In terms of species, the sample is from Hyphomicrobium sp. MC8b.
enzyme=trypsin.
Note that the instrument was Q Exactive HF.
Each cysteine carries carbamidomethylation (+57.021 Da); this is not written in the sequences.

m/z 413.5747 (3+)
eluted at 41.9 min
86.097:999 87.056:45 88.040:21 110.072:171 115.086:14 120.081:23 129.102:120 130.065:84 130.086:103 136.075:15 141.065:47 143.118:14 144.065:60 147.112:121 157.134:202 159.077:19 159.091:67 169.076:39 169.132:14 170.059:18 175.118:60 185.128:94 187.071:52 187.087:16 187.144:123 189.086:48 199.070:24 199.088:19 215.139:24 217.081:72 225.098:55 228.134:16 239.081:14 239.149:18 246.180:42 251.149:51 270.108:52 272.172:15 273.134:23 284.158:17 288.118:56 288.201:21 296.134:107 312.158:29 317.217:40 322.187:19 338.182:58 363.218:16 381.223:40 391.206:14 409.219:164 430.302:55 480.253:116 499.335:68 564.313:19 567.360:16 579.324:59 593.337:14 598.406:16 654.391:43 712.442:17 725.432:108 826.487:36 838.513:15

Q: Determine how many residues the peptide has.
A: 12 amino acid residues.

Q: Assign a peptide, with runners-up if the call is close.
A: LADTIASHLAVK - near certain

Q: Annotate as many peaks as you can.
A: 86.097: immonium L/I | 88.040: immonium D | 110.072: immonium H | 129.102: y(1)-H2O | 130.086: y(1)-NH3 | 141.065: int AS-H2O | 147.112: y(1) | 157.134: a(2) | 159.077: int AS | 185.128: b(2) | 187.071: int AD | 187.144: int TI-CO | 189.086: int DT-CO | 199.070: int DT-H2O | 215.139: int TI | 217.081: int DT | 225.098: int SH | 246.180: y(2) | 251.149: int HL | 270.108: int ADT-H2O | 288.118: int ADT | 296.134: int ASH | 317.217: y(3) | 322.187: int HLA | 338.182: int SHL | 363.218: y(7)++ | 409.219: int IASH | 430.302: y(4) | 567.360: y(5) | 654.391: y(6) | 725.432: y(7) | 838.513: y(8)

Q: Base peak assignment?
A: m/z 86.097 is assigned as immonium L/I, that is, the immonium ion of leucine or isoleucine.

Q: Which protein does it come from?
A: Lon protease (lon, A0A1I7NGD9, Hyphomicrobium facile), residues 171 to 182 (not unique: other genes encoding it, 1).

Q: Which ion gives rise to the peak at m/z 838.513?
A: What appears at m/z 838.513 is y(8), namely the last 8 residues (IASHLAVK), charge 1+.

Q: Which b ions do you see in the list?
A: b2.